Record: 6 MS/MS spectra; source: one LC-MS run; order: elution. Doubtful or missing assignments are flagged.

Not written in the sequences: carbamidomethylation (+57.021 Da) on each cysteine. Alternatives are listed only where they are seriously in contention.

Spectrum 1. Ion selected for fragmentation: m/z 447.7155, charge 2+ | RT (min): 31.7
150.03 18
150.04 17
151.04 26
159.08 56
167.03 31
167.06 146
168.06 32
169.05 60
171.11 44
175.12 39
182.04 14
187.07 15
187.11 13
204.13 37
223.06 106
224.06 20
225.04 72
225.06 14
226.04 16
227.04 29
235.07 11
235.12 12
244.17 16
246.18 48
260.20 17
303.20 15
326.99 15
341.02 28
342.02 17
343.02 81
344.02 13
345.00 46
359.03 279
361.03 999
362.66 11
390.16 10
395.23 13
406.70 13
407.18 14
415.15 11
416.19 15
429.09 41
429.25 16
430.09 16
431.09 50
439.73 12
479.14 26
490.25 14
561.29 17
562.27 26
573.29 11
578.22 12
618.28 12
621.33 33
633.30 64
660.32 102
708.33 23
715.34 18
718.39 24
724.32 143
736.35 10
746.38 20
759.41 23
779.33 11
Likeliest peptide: none found

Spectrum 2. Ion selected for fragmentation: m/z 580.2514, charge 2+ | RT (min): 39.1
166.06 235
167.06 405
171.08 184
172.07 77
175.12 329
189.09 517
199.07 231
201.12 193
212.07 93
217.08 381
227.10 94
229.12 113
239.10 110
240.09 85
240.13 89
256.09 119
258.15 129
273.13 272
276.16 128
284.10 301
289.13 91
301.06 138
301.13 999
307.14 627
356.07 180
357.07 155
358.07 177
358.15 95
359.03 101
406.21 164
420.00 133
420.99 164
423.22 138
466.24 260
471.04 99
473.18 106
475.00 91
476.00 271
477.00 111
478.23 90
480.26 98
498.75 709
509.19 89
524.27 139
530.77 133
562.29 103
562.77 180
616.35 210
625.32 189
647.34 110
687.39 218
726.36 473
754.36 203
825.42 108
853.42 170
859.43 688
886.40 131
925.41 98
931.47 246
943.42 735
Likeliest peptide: DTGCTTTFEK, firm
Calculated monoisotopic mass: 1158.4863 Da
Share of listed intensity explained: 26%
Bonds covered: 7 of 9
Species: Aquifex aeolicus
Fragment annotation: y2 276.16; y3 423.22; y4 524.27; y5 625.32; y6 726.36; y7 886.40; y8 943.42; b2 217.08; y2-H2O 258.15; y8-H2O 925.41; b2-H2O 199.07; b3-H2O 256.09; a2 189.09

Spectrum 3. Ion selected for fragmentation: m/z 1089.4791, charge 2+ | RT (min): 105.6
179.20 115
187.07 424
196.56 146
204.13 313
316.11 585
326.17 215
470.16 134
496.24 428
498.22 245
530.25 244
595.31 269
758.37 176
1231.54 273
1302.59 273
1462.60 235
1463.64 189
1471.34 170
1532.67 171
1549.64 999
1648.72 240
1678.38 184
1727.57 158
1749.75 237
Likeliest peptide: GEEITVSCAEGETGYVYEGK, firm
Calculated monoisotopic mass: 2176.9470 Da
Share of listed intensity explained: 73%
Bonds covered: 12 of 19
Species: Aquifex aeolicus
Fragment annotation: y2 204.13; y4 496.24; y5 595.31; y6 758.37; y11 1231.54; y12 1302.59; y13 1462.60; y14 1549.64; y15 1648.72; y16 1749.75; b2 187.07; b3 316.11; b5 530.25

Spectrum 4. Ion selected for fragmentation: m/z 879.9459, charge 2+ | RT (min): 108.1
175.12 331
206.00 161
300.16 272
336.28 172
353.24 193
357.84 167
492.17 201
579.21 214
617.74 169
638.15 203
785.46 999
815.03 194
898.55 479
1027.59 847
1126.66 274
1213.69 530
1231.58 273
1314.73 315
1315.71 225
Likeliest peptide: EGEETSVEIGNNVIIR, good
Calculated monoisotopic mass: 1757.8796 Da
Share of listed intensity explained: 65%
Bonds covered: 7 of 15
Species: Aquifex aeolicus
Fragment annotation: y1 175.12; y7 785.46; y8 898.55; y9 1027.59; y10 1126.66; y11 1213.69; y12 1314.73; EIG internal 300.16

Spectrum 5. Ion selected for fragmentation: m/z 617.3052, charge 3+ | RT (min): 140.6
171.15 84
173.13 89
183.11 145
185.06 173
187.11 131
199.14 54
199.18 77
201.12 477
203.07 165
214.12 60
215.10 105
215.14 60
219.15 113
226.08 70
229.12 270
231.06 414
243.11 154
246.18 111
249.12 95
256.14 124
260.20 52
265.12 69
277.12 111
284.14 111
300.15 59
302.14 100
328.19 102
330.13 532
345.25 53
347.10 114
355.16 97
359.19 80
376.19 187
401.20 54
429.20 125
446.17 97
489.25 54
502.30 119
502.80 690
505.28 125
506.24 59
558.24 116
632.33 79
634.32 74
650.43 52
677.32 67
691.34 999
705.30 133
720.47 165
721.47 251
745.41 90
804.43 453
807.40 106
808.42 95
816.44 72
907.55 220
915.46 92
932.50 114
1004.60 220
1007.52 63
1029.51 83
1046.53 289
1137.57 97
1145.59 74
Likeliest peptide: DDVVEFVNQLGECVVK, firm
Calculated monoisotopic mass: 1848.8928 Da
Share of listed intensity explained: 63%
Bonds covered: 12 of 15
Species: Aquifex aeolicus
Fragment annotation: y2 246.18; y3 345.25; y3^2 173.13; y4 505.28; y5 634.32; y6 691.34; y7 804.43; y9 1046.53; y10 1145.59; b2 231.06; b3 330.13; b4 429.20; b5 558.24; b6 705.30; y8-NH3 915.46; y9-NH3 1029.51; a2 203.07; a3 302.14; a4 401.20; VV-CO internal 171.15; DV-CO internal 187.11; VV internal 199.14; VE-CO internal 201.12; VN internal 214.12; DV internal 215.10; VE internal 229.12; NQ internal 243.11; EF-CO internal 249.12; EF internal 277.12; LGE internal 300.15; VVE internal 328.19; GEC internal 347.10; VEF internal 376.19; GECV internal 446.17; FVNQ internal 489.25

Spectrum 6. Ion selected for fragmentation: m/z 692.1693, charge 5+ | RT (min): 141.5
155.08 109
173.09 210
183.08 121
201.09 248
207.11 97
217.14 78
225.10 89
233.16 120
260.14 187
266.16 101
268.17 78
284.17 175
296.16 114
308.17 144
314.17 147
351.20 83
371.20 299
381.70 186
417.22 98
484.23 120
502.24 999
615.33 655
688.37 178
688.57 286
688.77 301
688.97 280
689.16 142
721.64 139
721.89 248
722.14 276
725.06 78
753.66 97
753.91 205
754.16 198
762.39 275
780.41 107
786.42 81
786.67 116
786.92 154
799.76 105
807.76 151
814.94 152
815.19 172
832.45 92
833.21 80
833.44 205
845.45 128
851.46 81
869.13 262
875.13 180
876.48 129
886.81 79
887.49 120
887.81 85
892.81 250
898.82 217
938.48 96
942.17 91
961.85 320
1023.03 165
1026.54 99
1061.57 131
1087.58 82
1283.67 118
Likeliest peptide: EAIMKPQLMQLKGLSEQELRDLAAFIMSHK picked at isotope +1, good
Calculated monoisotopic mass: 3454.8139 Da
Share of listed intensity explained: 62%
Bonds covered: 13 of 29
Species: Aquifex aeolicus
Fragment annotation: y2 284.17; y3 371.20; y4 502.24; y5 615.33; y5^2 308.17; y6 762.39; y6^2 381.70; y7 833.44; y7^2 417.22; y18^2 1023.03; y19^3 725.06; y23^3 886.81; y25^3 961.85; b2 201.09; b3 314.17; b11 1283.67; b22^3 851.46; b23^3 875.13; b24^3 898.82; y2-H2O 266.16; y4-H2O 484.23; b2-H2O 183.08; b3-H2O 296.16; b7-H2O 780.41; a2 173.09; prec-H2O^5 688.37; prec-NH3^5 688.57; SH internal 225.10; MK internal 260.14; prec-NH3^5 13C 688.77; prec-NH3^5 13C2 688.97; prec-NH3^5 13C3 689.16

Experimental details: The sample under study is from Aquifex aeolicus. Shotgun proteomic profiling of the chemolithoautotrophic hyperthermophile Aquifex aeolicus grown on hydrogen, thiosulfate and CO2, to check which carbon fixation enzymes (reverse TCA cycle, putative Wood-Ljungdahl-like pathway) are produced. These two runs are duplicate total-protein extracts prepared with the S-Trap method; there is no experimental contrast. Sample details: strain: VF5; material: cells; medium: SME mineral medium with thiosulfate under H2/CO2; time: late exponential phase; extract: total protein extract (5% SDS), S-Trap digestion. Digestion: trypsin. The mass spectrometer used was Q Exactive, with HCD as the fragmentation method.